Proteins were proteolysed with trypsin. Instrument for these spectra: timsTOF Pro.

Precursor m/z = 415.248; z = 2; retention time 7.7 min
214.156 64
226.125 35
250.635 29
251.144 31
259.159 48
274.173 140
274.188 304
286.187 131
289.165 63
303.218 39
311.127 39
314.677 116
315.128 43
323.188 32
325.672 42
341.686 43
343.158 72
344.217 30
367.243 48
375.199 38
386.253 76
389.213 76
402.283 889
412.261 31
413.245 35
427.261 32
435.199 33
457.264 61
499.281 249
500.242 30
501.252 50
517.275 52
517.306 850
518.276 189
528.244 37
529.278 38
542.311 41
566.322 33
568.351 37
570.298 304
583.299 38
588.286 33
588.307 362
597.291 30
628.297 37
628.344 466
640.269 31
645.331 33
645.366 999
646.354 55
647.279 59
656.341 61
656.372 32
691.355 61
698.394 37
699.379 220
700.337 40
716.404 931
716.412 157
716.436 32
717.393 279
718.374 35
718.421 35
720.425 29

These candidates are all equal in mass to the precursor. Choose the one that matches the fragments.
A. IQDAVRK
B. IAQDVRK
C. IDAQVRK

Option B: IAQDVRK.

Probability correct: 98%
Labelled peaks:
mz,ion
645.366,y5
716.404,y6
402.283,y3
517.306,y4
628.344,y5-NH3
699.379,y6-NH3
286.187,y2-NH3
314.677,y5-NH3^2
343.158,int QDV
259.159,y4^2
315.128,int AQD
303.218,y2
698.394,y6-H2O
323.188,y5^2